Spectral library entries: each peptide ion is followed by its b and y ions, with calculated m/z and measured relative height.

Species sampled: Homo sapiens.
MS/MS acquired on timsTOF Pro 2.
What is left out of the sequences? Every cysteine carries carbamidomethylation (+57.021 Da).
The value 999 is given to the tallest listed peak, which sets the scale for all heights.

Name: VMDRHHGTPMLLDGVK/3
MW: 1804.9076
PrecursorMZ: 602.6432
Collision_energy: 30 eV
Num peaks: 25
246.181 170 y2
388.685 294 b6++
417.195 465 b7++
418.230 201 y4
436.749 960 y8++
467.719 318 b8++
487.273 186 y9++
502.244 999 b4
531.314 720 y5
581.766 256 b10++
638.308 108 b11++
639.303 279 b5
644.398 813 y6
694.850 186 b12++
730.893 743 y13++
775.438 310 y7
776.362 302 b6
780.874 85 b14++
830.408 325 b15++
833.384 93 b7
853.927 558 y15++
872.491 85 y8
934.431 256 b8
973.539 395 y9
1030.560 77 y10

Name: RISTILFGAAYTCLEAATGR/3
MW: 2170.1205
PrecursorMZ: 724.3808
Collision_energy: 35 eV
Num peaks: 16
404.225 125 y4
444.769 749 b8++
475.262 624 y5
480.287 337 b9++
571.356 999 b5
604.305 699 y6
684.440 125 b6
717.389 749 y7
831.509 150 b7
877.420 500 y8
888.530 412 b8
959.567 350 b9
978.467 425 y9
1030.604 312 b10
1141.531 387 y10
1193.668 812 b11

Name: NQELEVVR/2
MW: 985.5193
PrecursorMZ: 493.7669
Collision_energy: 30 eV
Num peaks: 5
373.256 353 y3
485.235 720 b4
502.298 999 y4
615.382 955 y5
744.425 970 y6

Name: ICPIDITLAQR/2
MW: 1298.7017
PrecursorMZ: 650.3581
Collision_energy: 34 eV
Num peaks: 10
274.122 237 b2
371.175 103 b3
374.215 124 y3
487.299 515 y4
588.346 618 y5
701.430 422 y6
816.457 999 y7
929.541 258 y8
1026.594 958 y9
1186.625 433 y10

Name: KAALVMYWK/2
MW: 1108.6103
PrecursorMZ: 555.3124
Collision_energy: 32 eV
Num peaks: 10
333.192 345 y2
483.329 70 b5
496.255 999 y3
627.296 162 y4
726.364 169 y5
777.433 98 b7
839.448 197 y6
910.486 106 y7
963.512 162 b8
981.523 514 y8

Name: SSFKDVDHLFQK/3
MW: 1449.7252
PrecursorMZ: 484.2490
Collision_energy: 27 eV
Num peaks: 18
275.171 458 y2
336.695 385 y5++
422.240 532 y3
458.712 238 b8++
501.256 422 y8++
515.254 742 b9++
535.324 247 y4
565.262 999 b5
565.304 788 y9++
588.788 412 b10++
638.838 568 y10++
664.330 321 b6
672.383 477 y5
779.357 935 b7
886.478 192 y7
916.416 92 b8
1001.505 394 y8
1176.568 92 b10

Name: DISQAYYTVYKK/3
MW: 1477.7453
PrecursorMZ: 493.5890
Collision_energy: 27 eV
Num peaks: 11
275.208 519 y2
401.229 999 y6++
438.271 354 y3
444.209 252 b4
515.246 173 b5
518.279 637 y8++
537.340 393 y4
638.387 637 y5
801.451 236 y6
964.514 315 y7
1035.551 480 y8

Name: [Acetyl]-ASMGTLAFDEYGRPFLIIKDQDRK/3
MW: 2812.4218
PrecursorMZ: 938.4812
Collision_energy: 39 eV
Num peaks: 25
303.214 897 y2
332.127 919 b3
389.149 976 b4
490.197 590 b5
603.281 659 b6
661.326 624 y5
674.318 659 b7
764.952 670 y12++
793.462 976 y13++
874.994 114 y14++
902.505 420 y7
939.515 284 y15++
1070.563 659 y17++
1106.081 363 y18++
1134.572 159 b20++
1162.624 136 y19++
1198.601 307 b21++
1213.147 125 y20++
1241.658 272 y21++
1256.115 318 b22++
1285.541 477 b12
1307.178 420 y22++
1350.694 375 y23++
1372.795 114 y11
1441.642 999 b13

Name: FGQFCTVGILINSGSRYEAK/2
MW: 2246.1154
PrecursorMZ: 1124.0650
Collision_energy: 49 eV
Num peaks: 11
333.156 252 b3
741.302 495 b6
753.389 504 y6
897.392 159 b8
897.442 430 y8
1011.485 430 y9
1123.560 383 b10
1124.569 999 y10
1237.654 215 y11
1407.759 112 y13
1506.828 299 y14